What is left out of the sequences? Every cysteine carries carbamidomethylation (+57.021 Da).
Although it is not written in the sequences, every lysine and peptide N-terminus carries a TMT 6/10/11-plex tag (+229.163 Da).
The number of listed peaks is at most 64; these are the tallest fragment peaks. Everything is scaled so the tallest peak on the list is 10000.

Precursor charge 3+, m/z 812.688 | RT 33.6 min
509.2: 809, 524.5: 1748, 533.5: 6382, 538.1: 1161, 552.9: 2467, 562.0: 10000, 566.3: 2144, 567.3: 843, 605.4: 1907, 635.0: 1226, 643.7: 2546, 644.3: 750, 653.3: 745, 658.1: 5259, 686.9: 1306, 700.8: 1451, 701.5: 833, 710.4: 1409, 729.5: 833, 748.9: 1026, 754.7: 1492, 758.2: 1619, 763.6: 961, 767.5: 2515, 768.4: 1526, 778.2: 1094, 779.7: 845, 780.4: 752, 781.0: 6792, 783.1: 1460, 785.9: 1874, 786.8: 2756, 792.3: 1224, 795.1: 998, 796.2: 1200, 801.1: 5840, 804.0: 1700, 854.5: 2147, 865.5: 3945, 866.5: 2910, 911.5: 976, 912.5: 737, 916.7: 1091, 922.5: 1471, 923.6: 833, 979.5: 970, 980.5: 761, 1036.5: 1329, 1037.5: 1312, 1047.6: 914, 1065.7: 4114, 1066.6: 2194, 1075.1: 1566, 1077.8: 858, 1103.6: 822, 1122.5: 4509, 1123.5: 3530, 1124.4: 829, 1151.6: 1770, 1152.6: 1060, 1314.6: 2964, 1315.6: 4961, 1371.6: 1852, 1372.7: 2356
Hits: {"NM(+15.99)GGPYGGGN(+0.98)YGPGGSGGSGGYGGR": 0.80, "N(+0.98)M(+15.99)GGPYGGGNYGPGGSGGSGGYGGR": 0.10}
These differ only in where the modification sits.
Precursor neutral mass: 2435.042 Da
Annotated peaks for the leading candidate: 509.2 = y5+, 533.5 = y13++, 562.0 = y14++, 566.3 = y6+, 567.3 = y6+ isotope, 605.4 = b4+, 653.3 = y7+, 700.8 = y16++, 710.4 = y8+, 729.5 = y17++, 763.6 = b14++, 767.5 = y9+, 768.4 = y9+ isotope, 783.1 = b15-H2O++, 792.3 = b15++, 854.5 = y10+, 865.5 = b6+, 911.5 = y11+, 916.7 = y21++, 922.5 = b7+, 923.6 = b7+ isotope, 979.5 = b8+, 980.5 = b8+ isotope, 1036.5 = b9+, 1065.7 = y13+ or b22-H2O++, 1122.5 = y14+, 1123.5 = y14+ isotope, 1151.6 = b10+, 1152.6 = b10+ isotope, 1314.6 = b11+, 1371.6 = b12+

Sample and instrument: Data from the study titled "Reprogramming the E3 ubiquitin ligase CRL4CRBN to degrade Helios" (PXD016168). Source species: Homo sapiens. Sample conditions: run type: fraction series; strain: Jurkat; material: cells; health: T-cell acute lymphoblastic leukemia cell line; time: 4 hours; tmt channels: vehicle (DMSO) x3, ALV1 1 µM, ALV2 1 µM; fraction: 14. Proteins were subjected to digestion with trypsin. Acquisition details: instrument Orbitrap Fusion Lumos, fragmentation CID. MS2 resolution: low (0.5 m/z tolerance).